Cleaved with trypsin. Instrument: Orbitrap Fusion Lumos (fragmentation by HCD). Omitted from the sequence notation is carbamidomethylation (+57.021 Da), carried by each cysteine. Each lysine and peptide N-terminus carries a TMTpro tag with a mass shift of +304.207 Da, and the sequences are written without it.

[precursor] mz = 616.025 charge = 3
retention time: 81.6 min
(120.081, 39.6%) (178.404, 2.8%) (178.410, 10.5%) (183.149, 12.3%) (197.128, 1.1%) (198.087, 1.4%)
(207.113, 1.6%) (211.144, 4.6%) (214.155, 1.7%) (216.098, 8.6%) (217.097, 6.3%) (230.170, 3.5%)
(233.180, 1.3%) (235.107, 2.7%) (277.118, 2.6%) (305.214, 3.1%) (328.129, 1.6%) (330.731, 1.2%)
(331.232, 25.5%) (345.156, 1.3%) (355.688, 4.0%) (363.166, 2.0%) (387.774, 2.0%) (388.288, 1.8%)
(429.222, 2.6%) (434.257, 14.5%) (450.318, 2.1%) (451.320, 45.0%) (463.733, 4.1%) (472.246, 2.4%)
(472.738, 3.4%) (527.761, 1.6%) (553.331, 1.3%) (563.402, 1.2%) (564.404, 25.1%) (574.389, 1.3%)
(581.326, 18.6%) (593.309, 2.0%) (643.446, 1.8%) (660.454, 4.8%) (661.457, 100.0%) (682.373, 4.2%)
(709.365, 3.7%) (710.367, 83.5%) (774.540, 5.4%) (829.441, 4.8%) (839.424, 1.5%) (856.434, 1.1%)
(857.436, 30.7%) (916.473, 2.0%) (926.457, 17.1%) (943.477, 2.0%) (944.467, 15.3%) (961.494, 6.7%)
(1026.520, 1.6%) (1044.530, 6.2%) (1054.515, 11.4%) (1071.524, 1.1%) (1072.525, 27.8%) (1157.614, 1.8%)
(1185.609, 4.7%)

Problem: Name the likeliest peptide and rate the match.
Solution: EFEFSQLPLK (confident, 99%)

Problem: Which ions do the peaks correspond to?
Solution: imm F 120.081 | int LP-CO 183.149 | int SQ-H2O 198.087 | int FS-CO 207.113 | int LP 211.144 | int SQ 216.098 | int FS-H2O 217.097 | int FS 235.107 | int FE 277.118 | whole tag 305.214 | y3²⁺ 331.232 | int FSQ-H2O 345.156 | int FSQ 363.166 | y4²⁺ 387.774 | b1 434.257 | y1 451.320 | a2 553.331 | y2 564.404 | b2 581.326 | y3-H2O 643.446 | y3 661.457 | a3 682.373 | b3 710.367 | y4 774.540 | a4 829.441 | b4-H2O 839.424 | b4 857.436 | a5 916.473 | b5-H2O 926.457 | b5 944.467 | a6 1044.530 | b6-H2O 1054.515 | b6 1072.525 | a7 1157.614 | b7 1185.609

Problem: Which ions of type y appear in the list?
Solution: y1, y2, y3 and y4.

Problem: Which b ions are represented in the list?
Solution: b1, b2, b3, b4, b5, b6 and b7.